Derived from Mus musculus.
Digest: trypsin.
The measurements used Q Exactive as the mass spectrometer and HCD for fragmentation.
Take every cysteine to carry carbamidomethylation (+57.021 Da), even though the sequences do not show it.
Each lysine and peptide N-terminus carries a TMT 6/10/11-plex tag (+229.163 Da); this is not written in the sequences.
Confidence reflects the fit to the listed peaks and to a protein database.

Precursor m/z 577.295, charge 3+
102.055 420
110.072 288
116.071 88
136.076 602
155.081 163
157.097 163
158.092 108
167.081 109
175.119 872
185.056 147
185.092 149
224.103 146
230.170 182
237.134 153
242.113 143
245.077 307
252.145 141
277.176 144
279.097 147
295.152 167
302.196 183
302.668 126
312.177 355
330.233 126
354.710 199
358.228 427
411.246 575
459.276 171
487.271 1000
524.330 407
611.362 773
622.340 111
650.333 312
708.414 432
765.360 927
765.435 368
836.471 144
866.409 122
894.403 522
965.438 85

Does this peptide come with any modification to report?
No, nothing to report.

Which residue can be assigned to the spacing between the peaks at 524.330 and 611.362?
Delta = 87.032; match: serine (S) (residue mass 87.032).

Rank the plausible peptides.
QEYDEAGPSIVHR, almost certain, 99%

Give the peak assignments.
487.271 is b2+; 765.360 is b4+; 175.119 is y1+; 611.362 is y5+; 136.076 is immonium Y; 411.246 is y3+; 894.403 is b5+; 708.414 is y6+; 358.228 is b1+; 102.055 is immonium E; 524.330 is y4+; 765.435 is y7+; 312.177 is y2+; 650.333 is b3+; 245.077 is internal DE; 110.072 is immonium H; 354.710 is y6++; 230.170 is cleaved tag; 459.276 is a2+; 295.152 is y2-NH3+; 157.097 is internal PS-CO; 155.081 is internal GP; 237.134 is internal VH; 185.092 is internal PS; 279.097 is internal YD; 224.103 is internal GPS-H2O; 836.471 is y8+; 242.113 is internal GPS; 330.233 is a1+; 866.409 is a5+; 622.340 is a3+; 167.081 is internal PS-H2O; 158.092 is y1-NH3+; 965.438 is b6+

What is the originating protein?
Actin, alpha skeletal muscle (Acta1, P68134), residues 362 to 374; the same sequence is also encoded elsewhere (other genes: 2).

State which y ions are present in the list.
y1, y2, y3, y4, y5, y6, y7 and y8.

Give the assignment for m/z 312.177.
Identity of m/z 312.177: y2+ - the last 2 residues (HR), charge 1+.

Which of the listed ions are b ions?
b1, b2, b3, b4, b5 and b6.